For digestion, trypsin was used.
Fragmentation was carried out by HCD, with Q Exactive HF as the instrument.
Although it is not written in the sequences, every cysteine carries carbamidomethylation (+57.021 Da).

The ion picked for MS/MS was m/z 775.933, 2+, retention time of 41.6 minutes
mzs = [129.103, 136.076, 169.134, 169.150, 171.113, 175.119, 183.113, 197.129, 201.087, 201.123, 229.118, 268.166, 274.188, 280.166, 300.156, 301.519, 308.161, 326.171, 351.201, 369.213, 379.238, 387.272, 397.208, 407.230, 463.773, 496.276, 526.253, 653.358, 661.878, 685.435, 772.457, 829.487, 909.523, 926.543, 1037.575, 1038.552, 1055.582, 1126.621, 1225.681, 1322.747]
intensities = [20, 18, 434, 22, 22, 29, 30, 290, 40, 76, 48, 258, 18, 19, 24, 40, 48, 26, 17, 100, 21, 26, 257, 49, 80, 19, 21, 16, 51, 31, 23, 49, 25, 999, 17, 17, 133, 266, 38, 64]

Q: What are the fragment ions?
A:
ion	m/z
y(1) +R	175.119
y(2) +V	274.188
y(3) +L	387.272
y(6) +GQI	685.435
y(7) +S	772.457
y(8) +G	829.487
y(9) +P	926.543
y(9)^2	463.773
y(10) +E	1055.582
y(11) +A	1126.621
y(12) +V	1225.681
y(13) +P	1322.747
y(13)^2	661.878
b(2) +EV	229.118
b(3) +P	326.171
b(5) +VA	496.276
y(9)-NH3	909.523
y(10)-H2O	1037.575
y(10)-NH3	1038.552
y(13)-NH3^2	653.358
b(3)-H2O	308.161
b(4)-H2O	407.230
a(2)	201.123
internal-VP-CO	169.134
internal-VA	171.113
internal-VP	197.129
internal-AE	201.087
internal-PVA	268.166
internal-VAE	300.156
internal-PVAE	397.208

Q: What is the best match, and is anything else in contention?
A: EVPVAEPGSGQILVR (0.99)

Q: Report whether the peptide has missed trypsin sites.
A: No site was missed.